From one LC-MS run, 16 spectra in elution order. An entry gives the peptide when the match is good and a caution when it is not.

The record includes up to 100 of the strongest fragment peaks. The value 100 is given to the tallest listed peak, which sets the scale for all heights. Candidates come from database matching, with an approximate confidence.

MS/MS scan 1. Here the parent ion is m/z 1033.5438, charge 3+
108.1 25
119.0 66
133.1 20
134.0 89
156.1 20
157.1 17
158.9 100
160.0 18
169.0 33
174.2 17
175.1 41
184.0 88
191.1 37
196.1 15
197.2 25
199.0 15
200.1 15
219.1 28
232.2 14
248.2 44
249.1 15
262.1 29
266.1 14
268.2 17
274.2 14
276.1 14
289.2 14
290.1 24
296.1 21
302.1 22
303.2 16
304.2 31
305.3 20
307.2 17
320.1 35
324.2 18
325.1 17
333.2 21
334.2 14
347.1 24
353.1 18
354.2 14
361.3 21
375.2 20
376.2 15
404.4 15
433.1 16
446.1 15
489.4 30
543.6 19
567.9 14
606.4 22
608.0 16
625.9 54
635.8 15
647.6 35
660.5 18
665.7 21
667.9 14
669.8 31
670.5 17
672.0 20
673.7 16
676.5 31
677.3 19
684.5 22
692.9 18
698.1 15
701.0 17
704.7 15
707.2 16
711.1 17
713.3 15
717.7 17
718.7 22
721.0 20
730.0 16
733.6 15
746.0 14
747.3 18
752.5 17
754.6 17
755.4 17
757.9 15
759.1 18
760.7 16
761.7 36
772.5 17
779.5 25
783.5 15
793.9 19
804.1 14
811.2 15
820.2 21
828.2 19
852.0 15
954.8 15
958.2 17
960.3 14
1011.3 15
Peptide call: unidentified

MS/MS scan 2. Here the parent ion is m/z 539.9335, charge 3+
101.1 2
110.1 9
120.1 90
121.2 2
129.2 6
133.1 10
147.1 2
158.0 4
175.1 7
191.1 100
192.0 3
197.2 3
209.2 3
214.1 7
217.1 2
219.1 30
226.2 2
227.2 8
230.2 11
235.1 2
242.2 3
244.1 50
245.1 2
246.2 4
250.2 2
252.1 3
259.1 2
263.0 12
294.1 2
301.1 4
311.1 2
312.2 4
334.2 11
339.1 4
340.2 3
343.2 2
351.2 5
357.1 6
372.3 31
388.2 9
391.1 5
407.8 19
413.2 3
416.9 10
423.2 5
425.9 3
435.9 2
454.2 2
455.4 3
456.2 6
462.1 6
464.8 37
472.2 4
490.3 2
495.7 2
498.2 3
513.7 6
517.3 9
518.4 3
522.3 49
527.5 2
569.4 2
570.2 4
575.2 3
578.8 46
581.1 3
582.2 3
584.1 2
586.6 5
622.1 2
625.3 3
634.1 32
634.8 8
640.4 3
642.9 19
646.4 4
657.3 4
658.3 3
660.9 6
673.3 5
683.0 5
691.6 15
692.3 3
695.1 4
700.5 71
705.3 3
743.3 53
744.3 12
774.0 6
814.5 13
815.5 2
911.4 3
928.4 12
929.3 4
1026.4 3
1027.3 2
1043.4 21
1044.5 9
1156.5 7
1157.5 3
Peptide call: unassigned

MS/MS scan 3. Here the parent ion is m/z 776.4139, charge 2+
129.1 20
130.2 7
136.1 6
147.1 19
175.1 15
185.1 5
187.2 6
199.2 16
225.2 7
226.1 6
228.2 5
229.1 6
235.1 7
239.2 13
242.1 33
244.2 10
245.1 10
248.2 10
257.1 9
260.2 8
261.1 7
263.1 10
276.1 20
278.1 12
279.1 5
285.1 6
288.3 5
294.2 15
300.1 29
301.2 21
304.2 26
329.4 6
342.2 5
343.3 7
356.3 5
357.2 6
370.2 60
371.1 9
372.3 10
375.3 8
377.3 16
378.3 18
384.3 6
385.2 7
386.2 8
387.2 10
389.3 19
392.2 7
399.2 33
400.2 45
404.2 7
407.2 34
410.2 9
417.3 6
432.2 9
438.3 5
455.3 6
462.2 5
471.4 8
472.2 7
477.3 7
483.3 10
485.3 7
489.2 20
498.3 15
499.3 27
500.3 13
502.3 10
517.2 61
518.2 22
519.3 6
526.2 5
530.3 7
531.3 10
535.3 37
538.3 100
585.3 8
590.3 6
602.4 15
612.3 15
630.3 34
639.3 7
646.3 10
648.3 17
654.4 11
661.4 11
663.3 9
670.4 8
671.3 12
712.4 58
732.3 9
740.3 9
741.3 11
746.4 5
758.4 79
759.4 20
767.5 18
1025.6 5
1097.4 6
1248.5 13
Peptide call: not identified

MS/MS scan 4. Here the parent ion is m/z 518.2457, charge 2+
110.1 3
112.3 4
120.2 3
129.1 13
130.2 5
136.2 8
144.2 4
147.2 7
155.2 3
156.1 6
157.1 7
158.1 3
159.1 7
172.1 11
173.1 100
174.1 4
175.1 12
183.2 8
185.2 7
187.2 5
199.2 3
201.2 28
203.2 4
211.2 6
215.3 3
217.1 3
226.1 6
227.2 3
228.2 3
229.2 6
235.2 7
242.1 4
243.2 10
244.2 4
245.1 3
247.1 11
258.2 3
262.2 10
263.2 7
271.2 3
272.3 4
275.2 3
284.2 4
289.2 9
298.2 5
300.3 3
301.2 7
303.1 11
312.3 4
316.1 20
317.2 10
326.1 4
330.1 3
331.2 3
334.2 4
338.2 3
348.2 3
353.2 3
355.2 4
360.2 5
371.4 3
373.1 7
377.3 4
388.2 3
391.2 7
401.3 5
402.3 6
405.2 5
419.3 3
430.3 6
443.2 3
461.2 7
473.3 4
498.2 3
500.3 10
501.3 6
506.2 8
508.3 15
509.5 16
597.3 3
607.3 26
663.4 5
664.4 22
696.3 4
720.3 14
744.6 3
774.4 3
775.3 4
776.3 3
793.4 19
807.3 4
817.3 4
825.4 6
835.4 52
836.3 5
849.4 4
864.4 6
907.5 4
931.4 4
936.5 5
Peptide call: SLDLTDEDK - near certain
Mass error: +0.1 ppm
Explained peaks: 173.1 is a2 | 835.4 is y7 | 201.2 is b2 | 607.3 is y5 | 316.1 is b3 | 509.5 is parent-H2O++ | 720.3 is y6 | 129.1 is y1-H2O | 262.2 is y2 | 506.2 is y4 | 183.2 is b2-H2O | 391.2 is y3 | 147.2 is y1 | 298.2 is b3-H2O | 836.3 is y7 isotope | 931.4 is y8-NH3 | 817.3 is y7-H2O | 774.4 is b7

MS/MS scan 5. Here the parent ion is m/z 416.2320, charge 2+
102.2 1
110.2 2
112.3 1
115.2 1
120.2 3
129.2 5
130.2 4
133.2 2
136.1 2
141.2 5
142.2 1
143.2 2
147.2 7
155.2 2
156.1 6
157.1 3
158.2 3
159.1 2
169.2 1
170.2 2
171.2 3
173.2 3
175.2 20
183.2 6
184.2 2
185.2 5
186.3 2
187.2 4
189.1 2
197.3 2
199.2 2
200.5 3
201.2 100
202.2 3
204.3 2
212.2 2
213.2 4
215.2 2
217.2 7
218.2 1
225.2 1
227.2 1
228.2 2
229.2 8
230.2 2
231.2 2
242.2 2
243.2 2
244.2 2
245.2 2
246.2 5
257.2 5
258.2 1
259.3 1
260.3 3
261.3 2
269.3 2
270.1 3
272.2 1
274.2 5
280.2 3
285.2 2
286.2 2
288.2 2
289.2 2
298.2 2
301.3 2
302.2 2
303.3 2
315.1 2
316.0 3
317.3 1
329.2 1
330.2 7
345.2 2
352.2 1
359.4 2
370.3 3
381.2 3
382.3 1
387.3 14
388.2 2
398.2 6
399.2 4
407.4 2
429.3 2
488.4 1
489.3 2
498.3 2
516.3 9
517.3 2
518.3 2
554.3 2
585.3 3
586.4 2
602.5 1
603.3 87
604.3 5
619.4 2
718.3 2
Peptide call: DISELVR - likely
Explained peaks: 201.2 is a2 | 603.3 is y5 | 175.2 is y1 | 387.3 is y3 | 516.3 is y4 | 229.2 is b2 | 604.3 is y5 isotope | 257.2 is y2-NH3 | 274.2 is y2 | 370.3 is y3-NH3 | 585.3 is y5-H2O | 517.3 is y4 isotope | 388.2 is y3 isotope

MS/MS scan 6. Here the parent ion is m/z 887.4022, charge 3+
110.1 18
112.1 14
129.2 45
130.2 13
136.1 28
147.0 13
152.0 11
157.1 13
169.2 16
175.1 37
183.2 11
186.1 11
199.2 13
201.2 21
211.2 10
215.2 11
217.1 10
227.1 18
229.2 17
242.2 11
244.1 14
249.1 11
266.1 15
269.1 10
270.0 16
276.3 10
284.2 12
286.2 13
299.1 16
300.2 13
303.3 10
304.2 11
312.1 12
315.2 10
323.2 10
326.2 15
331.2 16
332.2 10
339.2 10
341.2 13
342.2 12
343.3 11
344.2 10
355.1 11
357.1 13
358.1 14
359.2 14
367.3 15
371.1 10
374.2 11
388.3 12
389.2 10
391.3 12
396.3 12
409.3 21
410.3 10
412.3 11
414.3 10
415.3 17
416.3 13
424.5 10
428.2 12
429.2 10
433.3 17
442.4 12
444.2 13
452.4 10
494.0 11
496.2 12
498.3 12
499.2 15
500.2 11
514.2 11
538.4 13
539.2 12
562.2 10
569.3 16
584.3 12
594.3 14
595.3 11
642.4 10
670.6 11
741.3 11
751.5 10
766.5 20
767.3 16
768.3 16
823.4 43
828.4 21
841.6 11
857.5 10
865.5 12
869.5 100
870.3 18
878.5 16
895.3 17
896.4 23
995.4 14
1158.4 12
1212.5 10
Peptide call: no reliable match

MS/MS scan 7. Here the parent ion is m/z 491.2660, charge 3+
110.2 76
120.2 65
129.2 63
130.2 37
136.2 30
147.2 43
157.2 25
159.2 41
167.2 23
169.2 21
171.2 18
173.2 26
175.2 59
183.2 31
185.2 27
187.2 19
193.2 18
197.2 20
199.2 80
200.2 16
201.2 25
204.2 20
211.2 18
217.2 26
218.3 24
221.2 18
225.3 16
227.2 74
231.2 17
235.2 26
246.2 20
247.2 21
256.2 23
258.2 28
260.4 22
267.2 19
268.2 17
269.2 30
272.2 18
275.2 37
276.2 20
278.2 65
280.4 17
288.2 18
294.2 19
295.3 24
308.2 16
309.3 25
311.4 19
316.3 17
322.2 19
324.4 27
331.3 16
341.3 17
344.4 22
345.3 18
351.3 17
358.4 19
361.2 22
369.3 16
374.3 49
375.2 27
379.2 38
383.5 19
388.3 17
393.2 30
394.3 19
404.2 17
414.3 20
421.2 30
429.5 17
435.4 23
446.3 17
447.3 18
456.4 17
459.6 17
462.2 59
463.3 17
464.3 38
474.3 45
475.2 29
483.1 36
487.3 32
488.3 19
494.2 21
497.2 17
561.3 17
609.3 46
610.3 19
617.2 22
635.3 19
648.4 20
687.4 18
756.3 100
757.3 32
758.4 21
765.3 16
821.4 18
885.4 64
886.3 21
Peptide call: no confident match

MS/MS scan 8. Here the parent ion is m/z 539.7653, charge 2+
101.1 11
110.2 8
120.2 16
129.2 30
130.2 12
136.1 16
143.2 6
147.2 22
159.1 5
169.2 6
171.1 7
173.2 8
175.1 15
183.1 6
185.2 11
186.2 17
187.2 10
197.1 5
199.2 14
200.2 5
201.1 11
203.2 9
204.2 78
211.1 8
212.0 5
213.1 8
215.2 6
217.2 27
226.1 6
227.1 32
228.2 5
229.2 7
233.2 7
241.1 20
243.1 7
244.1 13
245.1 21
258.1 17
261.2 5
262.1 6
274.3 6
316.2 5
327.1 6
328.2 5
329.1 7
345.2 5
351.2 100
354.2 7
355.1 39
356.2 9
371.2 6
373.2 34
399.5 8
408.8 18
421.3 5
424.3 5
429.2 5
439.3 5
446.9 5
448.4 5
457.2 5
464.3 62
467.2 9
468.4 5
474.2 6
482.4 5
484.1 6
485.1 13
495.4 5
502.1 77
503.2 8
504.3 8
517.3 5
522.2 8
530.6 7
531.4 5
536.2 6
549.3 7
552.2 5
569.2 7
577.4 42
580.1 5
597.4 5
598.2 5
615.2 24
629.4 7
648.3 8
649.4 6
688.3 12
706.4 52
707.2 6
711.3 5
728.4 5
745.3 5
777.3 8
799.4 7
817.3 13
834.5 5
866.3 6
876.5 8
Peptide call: no confident match

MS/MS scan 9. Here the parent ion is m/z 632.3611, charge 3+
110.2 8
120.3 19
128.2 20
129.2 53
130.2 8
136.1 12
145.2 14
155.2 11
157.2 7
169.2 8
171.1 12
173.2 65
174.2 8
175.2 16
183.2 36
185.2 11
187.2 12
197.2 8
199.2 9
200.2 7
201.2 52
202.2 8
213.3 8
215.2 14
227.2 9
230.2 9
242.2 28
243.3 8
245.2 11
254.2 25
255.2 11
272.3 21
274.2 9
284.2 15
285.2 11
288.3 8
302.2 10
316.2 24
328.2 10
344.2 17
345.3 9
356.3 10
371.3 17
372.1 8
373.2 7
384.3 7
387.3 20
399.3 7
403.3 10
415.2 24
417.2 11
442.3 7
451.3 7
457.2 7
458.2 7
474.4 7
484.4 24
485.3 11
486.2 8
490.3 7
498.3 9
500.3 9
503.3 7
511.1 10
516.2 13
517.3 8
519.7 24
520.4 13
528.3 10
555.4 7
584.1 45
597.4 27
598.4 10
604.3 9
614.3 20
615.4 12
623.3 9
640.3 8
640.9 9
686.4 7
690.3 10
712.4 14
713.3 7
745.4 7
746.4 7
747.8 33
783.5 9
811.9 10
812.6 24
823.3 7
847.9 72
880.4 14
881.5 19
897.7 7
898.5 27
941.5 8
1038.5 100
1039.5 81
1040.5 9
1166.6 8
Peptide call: VTAEDVLKPGTADILVPR isolated at M+1 - very likely
Explained peaks: 1038.5 is y10 | 1039.5 is y10 isotope | 847.9 is y16++ | 173.2 is a2 | 201.2 is b2 | 584.1 is y11++ | 183.2 is b2-H2O | 747.8 is y14++ | 597.4 is y5 | 254.2 is b3-H2O or y2-H2O | 484.4 is y4 | 272.3 is y2 or b3 | 371.3 is y3 | 175.2 is y1 | 712.4 is y6 | 516.2 is b5 | 811.9 is y15++ or b16++ | 690.3 is y13++ | 598.4 is y5 isotope | 498.3 is b5-H2O | 783.5 is y7 | 941.5 is y9 | 1166.6 is y11 | 713.3 is y6 isotope | 157.2 is y1-H2O

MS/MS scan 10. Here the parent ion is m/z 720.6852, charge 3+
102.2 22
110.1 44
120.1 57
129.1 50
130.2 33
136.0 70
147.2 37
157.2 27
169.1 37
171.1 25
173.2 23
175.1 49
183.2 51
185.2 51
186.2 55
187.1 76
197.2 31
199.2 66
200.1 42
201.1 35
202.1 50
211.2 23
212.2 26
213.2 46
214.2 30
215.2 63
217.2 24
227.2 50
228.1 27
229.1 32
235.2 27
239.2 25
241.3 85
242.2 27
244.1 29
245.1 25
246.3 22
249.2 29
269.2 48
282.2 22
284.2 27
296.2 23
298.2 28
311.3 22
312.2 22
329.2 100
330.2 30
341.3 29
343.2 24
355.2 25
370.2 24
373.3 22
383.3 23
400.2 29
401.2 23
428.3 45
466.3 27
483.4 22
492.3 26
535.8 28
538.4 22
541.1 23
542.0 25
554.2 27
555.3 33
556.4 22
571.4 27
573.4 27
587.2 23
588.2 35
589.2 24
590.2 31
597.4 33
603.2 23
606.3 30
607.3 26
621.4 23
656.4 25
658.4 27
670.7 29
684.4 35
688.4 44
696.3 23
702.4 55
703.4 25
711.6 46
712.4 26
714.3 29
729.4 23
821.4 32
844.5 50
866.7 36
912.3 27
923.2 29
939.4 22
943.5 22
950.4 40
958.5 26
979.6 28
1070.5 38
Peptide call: not identified

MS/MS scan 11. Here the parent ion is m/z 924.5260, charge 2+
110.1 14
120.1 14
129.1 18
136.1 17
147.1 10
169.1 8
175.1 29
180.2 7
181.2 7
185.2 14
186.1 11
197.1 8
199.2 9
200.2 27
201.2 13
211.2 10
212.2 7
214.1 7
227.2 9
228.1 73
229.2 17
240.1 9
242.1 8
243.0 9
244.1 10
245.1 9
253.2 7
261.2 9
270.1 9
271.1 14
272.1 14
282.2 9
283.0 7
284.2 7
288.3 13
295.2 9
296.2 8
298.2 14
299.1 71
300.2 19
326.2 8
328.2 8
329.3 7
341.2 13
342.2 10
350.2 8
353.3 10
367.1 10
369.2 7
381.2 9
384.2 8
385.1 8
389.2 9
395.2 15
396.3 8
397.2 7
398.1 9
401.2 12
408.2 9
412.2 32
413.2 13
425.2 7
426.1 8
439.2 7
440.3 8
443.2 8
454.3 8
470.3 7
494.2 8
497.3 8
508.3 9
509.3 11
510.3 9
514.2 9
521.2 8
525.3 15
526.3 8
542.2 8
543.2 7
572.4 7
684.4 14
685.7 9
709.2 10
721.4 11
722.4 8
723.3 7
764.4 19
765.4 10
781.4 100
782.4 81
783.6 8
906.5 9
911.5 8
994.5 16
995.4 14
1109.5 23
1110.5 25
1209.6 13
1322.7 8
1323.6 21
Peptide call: NLALLNVDNVPPGEILR isolated at M+1 - very likely
Explained peaks: 781.4 is y7 | 228.1 is b2 | 299.1 is b3 | 412.2 is b4 | 175.1 is y1 | 1109.5 is y10 | 764.4 is y7-NH3 | 994.5 is y9 | 525.3 is b5 | 395.2 is b4-NH3 | 271.1 is a3 or y2-NH3 | 684.4 is y6 | 288.3 is y2 | 401.2 is y3 | 721.4 is b7-NH3 | 765.4 is y7-NH3 isotope | 508.3 is b5-NH3 | 282.2 is b3-NH3 | 270.1 is y2-H2O | 384.2 is a4 or y3-NH3 | 1322.7 is y12 | 497.3 is a5

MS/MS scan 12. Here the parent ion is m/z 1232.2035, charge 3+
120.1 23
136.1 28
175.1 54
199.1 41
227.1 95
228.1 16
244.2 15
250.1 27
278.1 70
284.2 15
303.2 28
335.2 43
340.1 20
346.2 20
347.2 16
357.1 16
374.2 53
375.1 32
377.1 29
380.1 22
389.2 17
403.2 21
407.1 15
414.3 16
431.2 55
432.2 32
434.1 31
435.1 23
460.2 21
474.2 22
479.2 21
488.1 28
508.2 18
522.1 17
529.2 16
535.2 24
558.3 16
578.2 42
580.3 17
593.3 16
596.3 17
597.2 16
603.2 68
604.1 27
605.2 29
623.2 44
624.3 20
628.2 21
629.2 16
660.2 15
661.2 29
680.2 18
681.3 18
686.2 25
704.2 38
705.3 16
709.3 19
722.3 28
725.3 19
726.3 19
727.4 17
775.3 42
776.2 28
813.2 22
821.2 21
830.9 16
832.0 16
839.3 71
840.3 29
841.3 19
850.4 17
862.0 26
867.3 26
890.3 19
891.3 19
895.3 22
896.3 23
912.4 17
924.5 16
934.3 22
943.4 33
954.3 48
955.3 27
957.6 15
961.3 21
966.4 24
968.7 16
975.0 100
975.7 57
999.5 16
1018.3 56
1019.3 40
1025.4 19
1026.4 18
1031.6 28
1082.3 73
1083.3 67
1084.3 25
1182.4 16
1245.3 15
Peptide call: no peptide assigned

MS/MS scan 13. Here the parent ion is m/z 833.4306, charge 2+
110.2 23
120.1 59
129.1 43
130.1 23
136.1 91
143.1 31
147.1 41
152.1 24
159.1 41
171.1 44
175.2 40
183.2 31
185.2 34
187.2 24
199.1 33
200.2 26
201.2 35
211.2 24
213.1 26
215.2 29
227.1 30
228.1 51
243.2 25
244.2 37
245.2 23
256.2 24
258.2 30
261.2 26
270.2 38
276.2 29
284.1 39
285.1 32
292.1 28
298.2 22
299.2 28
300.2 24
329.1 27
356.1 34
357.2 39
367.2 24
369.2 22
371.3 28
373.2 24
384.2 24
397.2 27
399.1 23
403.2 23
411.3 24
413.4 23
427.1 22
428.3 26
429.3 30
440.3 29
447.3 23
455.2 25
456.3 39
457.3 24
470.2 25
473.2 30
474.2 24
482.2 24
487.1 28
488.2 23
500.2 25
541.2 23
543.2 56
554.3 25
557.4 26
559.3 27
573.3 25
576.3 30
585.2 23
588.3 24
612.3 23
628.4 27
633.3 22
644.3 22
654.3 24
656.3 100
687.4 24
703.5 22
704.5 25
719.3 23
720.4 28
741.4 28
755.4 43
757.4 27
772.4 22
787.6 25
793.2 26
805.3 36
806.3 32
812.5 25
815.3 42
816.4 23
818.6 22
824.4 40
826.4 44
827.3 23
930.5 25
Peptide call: no confident match

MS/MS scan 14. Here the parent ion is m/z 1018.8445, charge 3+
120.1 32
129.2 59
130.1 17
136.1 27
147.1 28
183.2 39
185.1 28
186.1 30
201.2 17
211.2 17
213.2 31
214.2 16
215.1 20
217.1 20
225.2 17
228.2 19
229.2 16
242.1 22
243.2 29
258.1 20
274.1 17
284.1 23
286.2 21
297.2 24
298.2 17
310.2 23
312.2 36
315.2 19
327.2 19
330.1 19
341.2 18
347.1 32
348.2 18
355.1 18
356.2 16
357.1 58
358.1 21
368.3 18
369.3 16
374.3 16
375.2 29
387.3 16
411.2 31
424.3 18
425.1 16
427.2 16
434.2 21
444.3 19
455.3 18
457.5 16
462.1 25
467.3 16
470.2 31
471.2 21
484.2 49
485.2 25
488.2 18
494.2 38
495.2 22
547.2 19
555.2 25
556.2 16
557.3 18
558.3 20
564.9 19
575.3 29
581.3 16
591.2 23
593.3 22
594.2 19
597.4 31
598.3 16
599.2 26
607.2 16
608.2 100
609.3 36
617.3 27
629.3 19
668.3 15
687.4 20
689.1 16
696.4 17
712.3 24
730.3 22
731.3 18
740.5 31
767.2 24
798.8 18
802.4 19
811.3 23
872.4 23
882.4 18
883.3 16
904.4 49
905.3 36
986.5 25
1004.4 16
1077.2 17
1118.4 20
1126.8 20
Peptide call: unidentified

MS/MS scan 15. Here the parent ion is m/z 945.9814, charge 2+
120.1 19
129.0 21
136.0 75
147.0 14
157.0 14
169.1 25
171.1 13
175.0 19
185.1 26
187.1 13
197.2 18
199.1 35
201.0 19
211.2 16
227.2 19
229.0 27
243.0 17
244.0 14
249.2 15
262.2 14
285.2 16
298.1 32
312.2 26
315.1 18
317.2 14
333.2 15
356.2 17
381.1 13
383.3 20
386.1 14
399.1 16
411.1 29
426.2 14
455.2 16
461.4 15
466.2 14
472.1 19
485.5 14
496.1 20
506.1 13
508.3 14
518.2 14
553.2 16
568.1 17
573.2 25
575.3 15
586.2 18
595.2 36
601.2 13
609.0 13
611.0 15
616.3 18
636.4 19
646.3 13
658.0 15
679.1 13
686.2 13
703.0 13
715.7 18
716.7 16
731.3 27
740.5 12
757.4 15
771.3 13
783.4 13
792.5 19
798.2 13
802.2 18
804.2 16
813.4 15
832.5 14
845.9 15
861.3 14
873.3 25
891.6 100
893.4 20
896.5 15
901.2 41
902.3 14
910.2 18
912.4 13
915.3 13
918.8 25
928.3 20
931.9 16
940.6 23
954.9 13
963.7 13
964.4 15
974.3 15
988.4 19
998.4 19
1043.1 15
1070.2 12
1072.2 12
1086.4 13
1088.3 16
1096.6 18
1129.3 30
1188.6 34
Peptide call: no peptide assigned

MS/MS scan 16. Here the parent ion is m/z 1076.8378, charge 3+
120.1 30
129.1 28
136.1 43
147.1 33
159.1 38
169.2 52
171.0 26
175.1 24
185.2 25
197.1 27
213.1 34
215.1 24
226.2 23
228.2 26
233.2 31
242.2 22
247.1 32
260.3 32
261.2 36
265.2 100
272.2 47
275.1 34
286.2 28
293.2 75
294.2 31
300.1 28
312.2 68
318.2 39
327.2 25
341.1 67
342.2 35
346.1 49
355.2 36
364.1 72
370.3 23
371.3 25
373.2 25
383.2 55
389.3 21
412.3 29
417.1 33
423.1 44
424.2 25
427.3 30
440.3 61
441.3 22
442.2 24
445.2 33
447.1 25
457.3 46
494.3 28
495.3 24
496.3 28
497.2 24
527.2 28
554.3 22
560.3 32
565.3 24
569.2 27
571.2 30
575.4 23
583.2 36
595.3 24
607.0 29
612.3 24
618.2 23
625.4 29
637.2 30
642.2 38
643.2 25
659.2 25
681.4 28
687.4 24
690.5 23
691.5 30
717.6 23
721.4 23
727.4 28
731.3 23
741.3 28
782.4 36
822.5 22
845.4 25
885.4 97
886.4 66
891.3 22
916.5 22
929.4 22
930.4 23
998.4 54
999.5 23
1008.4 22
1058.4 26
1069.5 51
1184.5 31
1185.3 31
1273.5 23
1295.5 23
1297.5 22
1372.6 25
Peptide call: none found

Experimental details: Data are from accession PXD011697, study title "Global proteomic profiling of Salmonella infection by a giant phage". Sample organism: Salmonella phage SPN3US. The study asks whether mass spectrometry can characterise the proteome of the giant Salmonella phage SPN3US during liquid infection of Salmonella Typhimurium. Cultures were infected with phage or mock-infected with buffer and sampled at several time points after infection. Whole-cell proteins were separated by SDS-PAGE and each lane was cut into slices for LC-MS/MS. Conditions of this sample: material: cells; medium: M9CA medium with glucose. Cleavage enzyme: trypsin. Note that the instrument was Orbitrap Fusion Lumos. Fragments were measured at unit resolution, so match them within 0.5 m/z.